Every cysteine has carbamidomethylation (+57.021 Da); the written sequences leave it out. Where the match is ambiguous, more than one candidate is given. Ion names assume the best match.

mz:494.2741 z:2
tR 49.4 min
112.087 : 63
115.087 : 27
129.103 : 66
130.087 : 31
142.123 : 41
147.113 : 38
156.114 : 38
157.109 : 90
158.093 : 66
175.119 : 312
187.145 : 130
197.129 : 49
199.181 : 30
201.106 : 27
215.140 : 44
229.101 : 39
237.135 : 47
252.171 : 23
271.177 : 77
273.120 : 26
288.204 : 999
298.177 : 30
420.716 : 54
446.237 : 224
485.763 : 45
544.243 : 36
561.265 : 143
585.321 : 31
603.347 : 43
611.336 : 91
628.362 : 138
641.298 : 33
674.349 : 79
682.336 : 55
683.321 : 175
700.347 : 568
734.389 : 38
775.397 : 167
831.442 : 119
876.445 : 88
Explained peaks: y(1) +R (175.119) | y(2) +L (288.204) | y(5) +LSD (603.347) | y(6) +M (734.389) | y(7) +P (831.442) | b(5) (585.321) | b(6) +D (700.347) | y(1)-H2O (157.109) | y(1)-NH3 (158.093) | y(2)-NH3 (271.177) | b(2)-NH3 (237.135) | b(6)-H2O (682.336) | b(6)-NH3 (683.321) | precursor-NH3++ (485.763) | int. PM-CO (201.106) | int. PM (229.101) | int. PMLSD (544.243) | imm R-NH3 (112.087)
Possible sequences: {"RPMLSDLR": 0.99}
PTMs: none | Molecular formula: C41H74N14O12S | Error: +0.5 ppm | Intensity explained: 64% | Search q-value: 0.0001
Further peaks fit a co-eluting peptide: ITTLDGVDR, 2+, precursor 495.27. Ions: b(2) (215.140) | y(4) (446.237) | y(5) (561.265) | y(6) (674.349) | y(7) (775.397) | y(8) (876.445)

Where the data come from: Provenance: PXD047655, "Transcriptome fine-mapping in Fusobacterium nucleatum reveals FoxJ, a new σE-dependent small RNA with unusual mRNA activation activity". The sample analysed here came from Fusobacterium nucleatum subsp. nucleatum ATCC 23726. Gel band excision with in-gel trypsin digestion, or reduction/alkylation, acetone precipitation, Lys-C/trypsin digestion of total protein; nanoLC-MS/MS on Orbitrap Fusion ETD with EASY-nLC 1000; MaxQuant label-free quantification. Proteolytic enzyme: trypsin. The peptide ions were fragmented by HCD; the mass spectrometer was Orbitrap Fusion.